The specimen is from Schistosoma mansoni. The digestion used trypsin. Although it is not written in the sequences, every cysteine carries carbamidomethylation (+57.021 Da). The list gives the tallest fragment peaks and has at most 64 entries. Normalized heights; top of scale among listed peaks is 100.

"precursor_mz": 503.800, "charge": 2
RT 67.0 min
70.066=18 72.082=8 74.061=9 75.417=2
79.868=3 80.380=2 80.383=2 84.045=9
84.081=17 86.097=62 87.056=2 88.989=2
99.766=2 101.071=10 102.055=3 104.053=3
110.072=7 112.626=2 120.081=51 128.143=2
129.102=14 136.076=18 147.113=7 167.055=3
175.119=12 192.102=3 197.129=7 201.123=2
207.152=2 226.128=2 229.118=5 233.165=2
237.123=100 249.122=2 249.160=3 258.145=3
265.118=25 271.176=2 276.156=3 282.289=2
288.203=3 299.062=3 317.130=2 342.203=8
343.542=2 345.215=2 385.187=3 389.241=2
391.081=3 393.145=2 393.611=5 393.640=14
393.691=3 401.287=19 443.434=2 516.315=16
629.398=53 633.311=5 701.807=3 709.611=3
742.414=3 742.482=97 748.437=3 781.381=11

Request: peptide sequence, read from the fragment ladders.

The precursor at m/z 503.800, charge 2+, has a neutral mass of 1005.585 Da.

Take water plus a proton (19.018) as the start and read the y series from the C-terminus:
y1 175.119: +156.101 = R
y2 288.203: +113.084 = L/I
y3 401.287: +113.084 = L/I
y4 516.315: +115.028 = D
y5 629.398: +113.083 = L/I
y6 742.482: +113.084 = L/I
From the final y ion to the whole peptide (MH+): 264.11 = a gap that may be T + Y (this step gives no order)

Result: [gap 264.11]LLDLLR, incomplete where a mass is shown. Leu and Ile weigh the same, so both are written L.

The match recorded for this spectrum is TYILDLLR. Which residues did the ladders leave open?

- TY: calculated 264.111, observed 264.11
Whole peptide: calculated 1005.586 Da, measured 1005.585.

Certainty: almost certain, 99%
Ion assignments: {"74.061": "a1", "86.097": "imm L/I", "136.076": "imm Y", "175.119": "y1", "201.123": "internal LD-CO", "229.118": "internal LD", "237.123": "a2", "265.118": "b2", "271.176": "y2-NH3", "288.203": "y2", "342.203": "internal ILD", "401.287": "y3", "516.315": "y4", "629.398": "y5", "742.482": "y6"}